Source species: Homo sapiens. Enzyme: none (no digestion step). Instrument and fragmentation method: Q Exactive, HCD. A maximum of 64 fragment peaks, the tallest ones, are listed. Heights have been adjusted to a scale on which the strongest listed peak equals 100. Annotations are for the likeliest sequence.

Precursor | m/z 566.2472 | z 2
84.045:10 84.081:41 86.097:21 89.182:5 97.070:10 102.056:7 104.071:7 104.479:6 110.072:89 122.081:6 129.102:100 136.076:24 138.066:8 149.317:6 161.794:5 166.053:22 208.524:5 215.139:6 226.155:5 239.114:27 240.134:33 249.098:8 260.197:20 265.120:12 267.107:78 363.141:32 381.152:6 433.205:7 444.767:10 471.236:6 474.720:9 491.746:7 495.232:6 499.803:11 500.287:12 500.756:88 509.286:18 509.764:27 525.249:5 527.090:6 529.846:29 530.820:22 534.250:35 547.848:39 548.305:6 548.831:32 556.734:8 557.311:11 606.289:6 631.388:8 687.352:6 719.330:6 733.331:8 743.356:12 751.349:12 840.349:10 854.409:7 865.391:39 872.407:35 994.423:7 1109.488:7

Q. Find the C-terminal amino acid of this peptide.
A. M = methionine.

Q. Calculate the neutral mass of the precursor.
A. 1130.480 Da. Working: subtract the proton mass 1.00728 from the m/z, then multiply by 2.

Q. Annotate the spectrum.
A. y1 = 166.05, y6 = 751.35, y8 = 994.42, b2 = 267.11, b3 = 381.15, b5 = 606.29, b7 = 865.39, b7(2+) = 433.21, y6-64 = 687.35, y6-18 = 733.33, b2-18 = 249.10, b3-18 = 363.14, b6-18 = 719.33, b8-18(2+) = 474.72, a2 = 239.11, prec-64(2+) = 534.25, NPKM internal = 471.24, imm(E-18) = 84.05, imm(K-17) = 84.08, imm(E) = 102.06, imm(H) = 110.07

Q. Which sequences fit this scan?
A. HENPKMQTM[+15.9949] - 95%

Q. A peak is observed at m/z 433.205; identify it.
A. m/z 433.205 represents b7(2+), namely the first 7 residues (HENPKMQ), charge 2+.